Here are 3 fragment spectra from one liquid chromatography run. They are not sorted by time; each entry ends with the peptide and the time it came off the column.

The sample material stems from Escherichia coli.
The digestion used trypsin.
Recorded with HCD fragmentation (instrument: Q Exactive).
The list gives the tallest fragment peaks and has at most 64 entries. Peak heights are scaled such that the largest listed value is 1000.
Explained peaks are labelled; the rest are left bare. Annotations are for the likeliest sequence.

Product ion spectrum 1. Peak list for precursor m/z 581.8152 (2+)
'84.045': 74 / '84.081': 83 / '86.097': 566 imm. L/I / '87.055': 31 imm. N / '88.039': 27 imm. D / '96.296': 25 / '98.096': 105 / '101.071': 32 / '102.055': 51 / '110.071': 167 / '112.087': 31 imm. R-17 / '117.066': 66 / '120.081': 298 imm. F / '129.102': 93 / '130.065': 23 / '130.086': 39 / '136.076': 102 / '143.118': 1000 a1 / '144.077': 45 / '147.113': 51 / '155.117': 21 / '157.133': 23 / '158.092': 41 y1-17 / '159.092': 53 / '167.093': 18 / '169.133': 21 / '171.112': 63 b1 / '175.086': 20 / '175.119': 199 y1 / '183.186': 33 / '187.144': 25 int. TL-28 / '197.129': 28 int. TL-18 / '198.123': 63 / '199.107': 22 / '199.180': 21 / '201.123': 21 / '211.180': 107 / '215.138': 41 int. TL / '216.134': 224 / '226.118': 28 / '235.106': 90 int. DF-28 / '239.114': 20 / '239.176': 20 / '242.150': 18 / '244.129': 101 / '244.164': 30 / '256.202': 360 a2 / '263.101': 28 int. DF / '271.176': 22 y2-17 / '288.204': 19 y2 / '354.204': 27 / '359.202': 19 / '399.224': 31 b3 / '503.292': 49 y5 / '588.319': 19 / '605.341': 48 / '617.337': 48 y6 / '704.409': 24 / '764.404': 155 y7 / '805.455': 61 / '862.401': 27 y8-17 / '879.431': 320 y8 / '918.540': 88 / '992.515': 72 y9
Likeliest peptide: [Carbamidomethyl]-LIDFNGGTLR (highly likely, 90%)
tR = 54.7 min

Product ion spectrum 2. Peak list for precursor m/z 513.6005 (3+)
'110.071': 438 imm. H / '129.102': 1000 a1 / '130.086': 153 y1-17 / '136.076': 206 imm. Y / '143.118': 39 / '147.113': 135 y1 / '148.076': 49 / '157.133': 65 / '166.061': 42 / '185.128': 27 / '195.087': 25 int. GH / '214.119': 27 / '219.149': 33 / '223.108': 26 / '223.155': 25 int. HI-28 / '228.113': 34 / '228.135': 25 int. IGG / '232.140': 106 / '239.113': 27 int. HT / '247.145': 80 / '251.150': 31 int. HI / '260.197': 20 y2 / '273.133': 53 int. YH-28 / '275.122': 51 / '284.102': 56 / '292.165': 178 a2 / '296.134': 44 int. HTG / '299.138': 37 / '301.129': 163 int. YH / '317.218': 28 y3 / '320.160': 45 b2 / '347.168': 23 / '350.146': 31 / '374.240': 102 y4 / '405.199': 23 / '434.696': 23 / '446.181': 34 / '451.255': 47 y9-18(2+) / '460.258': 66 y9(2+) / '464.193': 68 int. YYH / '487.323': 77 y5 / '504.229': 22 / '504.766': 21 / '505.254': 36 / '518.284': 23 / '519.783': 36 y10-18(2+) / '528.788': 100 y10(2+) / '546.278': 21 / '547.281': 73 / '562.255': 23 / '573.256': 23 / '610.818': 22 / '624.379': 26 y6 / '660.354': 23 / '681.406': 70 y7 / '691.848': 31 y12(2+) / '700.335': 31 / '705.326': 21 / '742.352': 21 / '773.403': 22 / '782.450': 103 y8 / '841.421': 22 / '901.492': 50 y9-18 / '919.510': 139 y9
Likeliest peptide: [Carbamidomethyl]-VYYHHTGHIGGIK (highly likely, 85%) or anything else (less likely, 15%)
tR = 21.1 min

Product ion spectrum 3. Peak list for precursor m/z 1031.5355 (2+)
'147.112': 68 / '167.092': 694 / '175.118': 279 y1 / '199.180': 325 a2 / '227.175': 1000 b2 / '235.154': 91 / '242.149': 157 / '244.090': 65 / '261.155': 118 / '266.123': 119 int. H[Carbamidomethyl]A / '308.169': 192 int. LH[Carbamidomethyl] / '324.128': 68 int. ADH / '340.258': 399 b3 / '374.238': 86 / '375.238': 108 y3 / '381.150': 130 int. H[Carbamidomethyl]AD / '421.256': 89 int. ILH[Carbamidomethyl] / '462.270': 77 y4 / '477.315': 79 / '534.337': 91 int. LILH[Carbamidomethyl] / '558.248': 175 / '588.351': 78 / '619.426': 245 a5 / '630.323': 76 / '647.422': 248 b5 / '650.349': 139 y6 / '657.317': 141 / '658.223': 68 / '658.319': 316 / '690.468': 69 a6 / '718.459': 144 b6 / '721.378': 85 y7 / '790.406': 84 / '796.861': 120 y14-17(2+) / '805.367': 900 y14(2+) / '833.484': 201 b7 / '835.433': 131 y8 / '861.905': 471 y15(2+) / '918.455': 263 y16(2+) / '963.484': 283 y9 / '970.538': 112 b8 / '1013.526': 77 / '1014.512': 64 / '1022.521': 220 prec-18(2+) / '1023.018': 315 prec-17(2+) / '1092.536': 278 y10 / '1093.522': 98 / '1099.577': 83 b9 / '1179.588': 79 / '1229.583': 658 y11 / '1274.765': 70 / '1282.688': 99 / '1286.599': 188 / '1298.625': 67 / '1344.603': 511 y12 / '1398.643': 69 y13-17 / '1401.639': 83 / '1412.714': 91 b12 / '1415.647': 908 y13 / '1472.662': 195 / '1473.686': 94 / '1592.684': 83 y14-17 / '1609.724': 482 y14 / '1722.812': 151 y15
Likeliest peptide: ILILH[Carbamidomethyl]ADHEQNASTSTVR (highly likely, 90%)
tR = 28.5 min